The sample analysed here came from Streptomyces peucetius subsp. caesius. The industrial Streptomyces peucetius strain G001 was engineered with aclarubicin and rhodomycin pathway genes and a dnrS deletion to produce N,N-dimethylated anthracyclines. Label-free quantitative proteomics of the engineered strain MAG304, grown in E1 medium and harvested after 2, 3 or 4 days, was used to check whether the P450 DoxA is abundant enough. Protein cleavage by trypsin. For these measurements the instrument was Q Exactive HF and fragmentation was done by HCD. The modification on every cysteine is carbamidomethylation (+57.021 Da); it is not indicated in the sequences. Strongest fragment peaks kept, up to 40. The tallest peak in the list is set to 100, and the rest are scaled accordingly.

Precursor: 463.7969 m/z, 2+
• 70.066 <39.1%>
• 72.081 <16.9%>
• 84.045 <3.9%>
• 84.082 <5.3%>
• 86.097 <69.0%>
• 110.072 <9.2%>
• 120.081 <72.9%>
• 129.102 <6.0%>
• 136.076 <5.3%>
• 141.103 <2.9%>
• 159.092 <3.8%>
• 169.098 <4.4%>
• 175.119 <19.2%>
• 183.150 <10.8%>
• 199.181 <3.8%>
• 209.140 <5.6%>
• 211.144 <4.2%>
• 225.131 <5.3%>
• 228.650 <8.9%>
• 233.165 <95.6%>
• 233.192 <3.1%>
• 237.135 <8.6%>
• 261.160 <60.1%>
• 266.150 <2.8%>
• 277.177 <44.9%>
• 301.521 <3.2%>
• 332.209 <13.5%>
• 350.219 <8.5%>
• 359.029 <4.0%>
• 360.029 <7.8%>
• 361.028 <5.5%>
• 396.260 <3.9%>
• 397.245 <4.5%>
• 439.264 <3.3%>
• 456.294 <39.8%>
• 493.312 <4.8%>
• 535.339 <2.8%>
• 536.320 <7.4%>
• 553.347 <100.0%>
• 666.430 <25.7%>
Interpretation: FLLPPALR 0.99
Modifications: none | From protein: Cytochrome ubiquinol oxidase subunit I (OGH68_18355, A0ABY6I8A9) | Residues: 361-368
Peak identities: 70.066 = imm(P); 86.097 = imm(L/I); 120.081 = imm(F); 141.103 = PA-CO internal; 169.098 = PA internal; 175.119 = y1+; 183.150 = LP-CO internal; 211.144 = LP internal; 228.650 = y4++; 233.165 = a2+; 261.160 = b2+; 266.150 = PPA internal; 277.177 = y5++; 439.264 = y4-NH3+; 456.294 = y4+; 536.320 = y5-NH3+; 553.347 = y5+; 666.430 = y6+